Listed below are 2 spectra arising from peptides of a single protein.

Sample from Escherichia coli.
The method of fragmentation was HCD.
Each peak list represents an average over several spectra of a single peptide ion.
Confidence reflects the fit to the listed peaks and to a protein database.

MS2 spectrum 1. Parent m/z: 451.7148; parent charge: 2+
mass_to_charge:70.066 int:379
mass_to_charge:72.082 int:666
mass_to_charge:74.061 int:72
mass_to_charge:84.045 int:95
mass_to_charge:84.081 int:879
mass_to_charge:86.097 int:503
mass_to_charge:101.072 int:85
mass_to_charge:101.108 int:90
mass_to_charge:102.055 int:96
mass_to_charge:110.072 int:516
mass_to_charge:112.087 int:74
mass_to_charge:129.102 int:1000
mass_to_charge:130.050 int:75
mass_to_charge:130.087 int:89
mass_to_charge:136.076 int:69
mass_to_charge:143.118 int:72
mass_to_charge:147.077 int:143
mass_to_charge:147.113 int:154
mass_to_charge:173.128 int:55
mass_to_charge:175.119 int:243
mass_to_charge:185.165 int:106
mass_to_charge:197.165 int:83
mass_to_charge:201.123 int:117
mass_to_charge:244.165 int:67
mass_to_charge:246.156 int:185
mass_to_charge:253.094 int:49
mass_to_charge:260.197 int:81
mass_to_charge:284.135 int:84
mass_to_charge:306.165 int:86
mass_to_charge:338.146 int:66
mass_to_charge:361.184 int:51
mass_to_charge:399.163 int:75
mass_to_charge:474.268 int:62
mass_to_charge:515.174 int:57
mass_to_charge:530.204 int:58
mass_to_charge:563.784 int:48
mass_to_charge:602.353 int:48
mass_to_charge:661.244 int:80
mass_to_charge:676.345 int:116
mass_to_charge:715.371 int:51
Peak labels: y1+ +Q = 147.08, y2+ +H = 284.14, y3+ +N[Deamidated] = 399.16, y4+ +M = 530.20, y5+ +M = 661.24, y1-NH3+ = 130.05, a1+ = 101.11, internal-MMN[Deamidated]H = 515.17, immonium Q-NH3 = 84.05, immonium K-NH3 = 84.08, immonium L/I = 86.10, immonium Q = 101.07, immonium H = 110.07
Proposed peptide: KLMMN[Deamidated]HQ (firm)

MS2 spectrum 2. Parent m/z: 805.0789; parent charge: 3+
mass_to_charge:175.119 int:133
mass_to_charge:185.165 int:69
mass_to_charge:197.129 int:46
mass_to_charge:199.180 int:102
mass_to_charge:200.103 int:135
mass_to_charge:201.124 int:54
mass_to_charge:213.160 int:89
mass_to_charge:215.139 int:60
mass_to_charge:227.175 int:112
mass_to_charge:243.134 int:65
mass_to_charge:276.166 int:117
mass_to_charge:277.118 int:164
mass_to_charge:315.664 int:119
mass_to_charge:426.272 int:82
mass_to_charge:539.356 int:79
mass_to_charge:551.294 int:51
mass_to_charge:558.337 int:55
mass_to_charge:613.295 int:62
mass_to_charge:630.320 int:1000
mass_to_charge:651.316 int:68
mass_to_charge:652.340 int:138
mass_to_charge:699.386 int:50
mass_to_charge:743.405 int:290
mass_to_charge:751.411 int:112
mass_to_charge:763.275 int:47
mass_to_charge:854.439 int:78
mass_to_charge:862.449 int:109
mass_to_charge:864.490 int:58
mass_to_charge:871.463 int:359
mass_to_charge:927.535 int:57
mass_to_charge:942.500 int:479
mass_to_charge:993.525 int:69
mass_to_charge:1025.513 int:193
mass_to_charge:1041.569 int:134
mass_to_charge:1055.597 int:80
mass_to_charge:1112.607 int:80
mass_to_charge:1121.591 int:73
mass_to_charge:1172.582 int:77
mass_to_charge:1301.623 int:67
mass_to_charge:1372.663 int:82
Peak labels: y1+ +R = 175.12, y2+ +T = 276.17, y5+ +PQE = 630.32, y5++ = 315.66, y6+ +L = 743.41, y7+ +Q = 871.46, y8+ +A = 942.50, y9+ +V = 1041.57, y10+ +A = 1112.61, b2+ +LL = 227.18, b4+ +AQ = 426.27, b5+ +I = 539.36, b6+ +C[Carbamidomethyl] = 699.39, b7+ +Y = 862.45, b8+ +Y = 1025.51, b9+ +F = 1172.58, b10+ +E = 1301.62, b11+ +A = 1372.66, y5-NH3+ = 613.30, y7-NH3+ = 854.44, a2+ = 199.18, internal-AQ = 200.10, internal-FE = 277.12
Proposed peptide: LLAQIC[Carbamidomethyl]YYFEAVAQLPQETR (firm)

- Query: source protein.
  Threonine synthase (thrC, P00934).

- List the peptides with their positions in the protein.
  LLAQICYYFEAVAQLPQETR (219-238), KLMMNHQ (422-428).

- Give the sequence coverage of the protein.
  27 of 428 residues, which is 6%.